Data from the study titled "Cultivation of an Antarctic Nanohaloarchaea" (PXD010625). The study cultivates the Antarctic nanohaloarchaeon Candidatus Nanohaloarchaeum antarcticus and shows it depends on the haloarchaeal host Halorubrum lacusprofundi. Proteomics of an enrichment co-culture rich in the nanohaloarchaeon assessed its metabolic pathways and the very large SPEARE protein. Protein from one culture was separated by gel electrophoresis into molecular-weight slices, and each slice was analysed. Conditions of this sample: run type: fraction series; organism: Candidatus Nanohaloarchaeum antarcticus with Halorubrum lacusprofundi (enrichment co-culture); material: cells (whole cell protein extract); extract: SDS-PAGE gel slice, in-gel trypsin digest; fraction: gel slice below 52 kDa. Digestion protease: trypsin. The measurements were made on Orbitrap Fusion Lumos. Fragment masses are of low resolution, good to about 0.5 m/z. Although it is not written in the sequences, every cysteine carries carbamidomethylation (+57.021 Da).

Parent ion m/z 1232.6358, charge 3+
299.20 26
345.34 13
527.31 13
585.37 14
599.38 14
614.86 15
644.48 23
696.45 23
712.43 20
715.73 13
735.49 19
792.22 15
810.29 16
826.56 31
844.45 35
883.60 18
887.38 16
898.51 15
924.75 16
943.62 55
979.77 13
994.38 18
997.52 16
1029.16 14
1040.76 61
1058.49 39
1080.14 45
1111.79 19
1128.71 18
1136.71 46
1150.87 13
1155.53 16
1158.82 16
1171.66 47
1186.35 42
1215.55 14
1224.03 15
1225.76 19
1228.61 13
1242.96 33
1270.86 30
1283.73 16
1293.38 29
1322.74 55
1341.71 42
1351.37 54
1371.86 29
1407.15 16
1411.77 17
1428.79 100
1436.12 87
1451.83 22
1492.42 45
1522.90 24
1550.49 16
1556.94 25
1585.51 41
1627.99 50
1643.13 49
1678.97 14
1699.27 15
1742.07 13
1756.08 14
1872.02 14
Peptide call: LANLDADLGIDTLVIGDDEDAKGTVIDVAEGIEGLR
Probability correct: 0.99
Modifications: none
Formula: C158H263N41O60
Precursor error: +1.8 ppm
Cleavages seen: 24 of 35
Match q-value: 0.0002
Precursor neutral mass: 3694.886 Da
Residues the ladder does not order: L1-N3, A6-D7, I10-D11, G16-D17, E19-D20, A29-E30, G31-E33, G34-R36
What each peak is:
299.20 26 b3
345.34 13 y3
527.31 13 b5
585.37 14 unassigned
599.38 14 unassigned
614.86 15 unassigned
644.48 23 y6
696.45 23 b7-NH3
712.43 20 unassigned
715.73 13 unassigned
735.49 19 unassigned
792.22 15 unassigned
810.29 16 unassigned
826.56 31 b8
844.45 35 y8
883.60 18 b9
887.38 16 unassigned
898.51 15 unassigned
924.75 16 unassigned
943.62 55 y9
979.77 13 unassigned
994.38 18 y19++
997.52 16 unassigned
1029.16 14 unassigned
1040.76 61 unassigned
1058.49 39 y10
1080.14 45 y21++
1111.79 19 unassigned
1128.71 18 unassigned
1136.71 46 y22++
1150.87 13 unassigned
1155.53 16 unassigned
1158.82 16 unassigned
1171.66 47 y11
1186.35 42 y23++
1215.55 14 unassigned
1224.03 15 unassigned
1225.76 19 unassigned
1228.61 13 unassigned
1242.96 33 y24++
1270.86 30 y12
1283.73 16 unassigned
1293.38 29 y25++
1322.74 55 unassigned
1341.71 42 y26-H2O++
1351.37 54 unassigned
1371.86 29 y13
1407.15 16 y27++
1411.77 17 y14-NH3
1428.79 100 y14
1436.12 87 y28++
1451.83 22 unassigned
1492.42 45 y29++
1522.90 24 unassigned
1550.49 16 unassigned
1556.94 25 y15
1585.51 41 y31++
1627.99 50 y16
1643.13 49 y32++
1678.97 14 unassigned
1699.27 15 y33++
1742.07 13 unassigned
1756.08 14 unassigned
1872.02 14 y18